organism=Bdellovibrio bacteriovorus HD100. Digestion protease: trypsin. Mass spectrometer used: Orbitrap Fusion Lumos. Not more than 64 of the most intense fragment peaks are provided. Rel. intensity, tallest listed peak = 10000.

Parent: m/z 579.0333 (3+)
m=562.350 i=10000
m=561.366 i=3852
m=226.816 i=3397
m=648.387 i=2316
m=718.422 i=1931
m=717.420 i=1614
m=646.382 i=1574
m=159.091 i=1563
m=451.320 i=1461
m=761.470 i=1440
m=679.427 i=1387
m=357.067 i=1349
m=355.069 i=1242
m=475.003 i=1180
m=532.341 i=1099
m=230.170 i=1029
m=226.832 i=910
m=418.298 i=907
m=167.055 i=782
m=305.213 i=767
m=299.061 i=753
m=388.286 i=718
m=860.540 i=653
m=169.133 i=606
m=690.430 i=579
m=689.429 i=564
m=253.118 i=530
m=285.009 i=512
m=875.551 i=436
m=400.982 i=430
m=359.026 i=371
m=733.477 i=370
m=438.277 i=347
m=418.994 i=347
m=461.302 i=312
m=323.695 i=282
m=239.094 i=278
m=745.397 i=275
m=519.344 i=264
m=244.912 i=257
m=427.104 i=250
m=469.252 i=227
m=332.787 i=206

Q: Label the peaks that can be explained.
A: 562.35 [y2-H2O], 648.39 [b3], 451.32 [y1], 761.47 [b4], 679.43 [y3], 418.30 [b1], 305.21 [intact tag], 860.54 [b5], 875.55 [y5], 733.48 [a4], 438.28 [y5(2+)], 519.34 [b2]

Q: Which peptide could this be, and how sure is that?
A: [TMTpro]-LTELVPVVEK[TMTpro]
Confidence: confident

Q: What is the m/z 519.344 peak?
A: The peak at m/z 519.344 is assigned to b2, which represents the first 2 residues (LT), charge 1+.

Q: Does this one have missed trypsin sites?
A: Missed cleavages: none.

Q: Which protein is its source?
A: Phosphatidylglycerol--prolipoprotein diacylglyceryl transferase (lgt, P60967), residues 182 to 191.

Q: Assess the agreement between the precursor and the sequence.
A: Since the calculated m/z is 579.0335, the error works out to -0.4 ppm.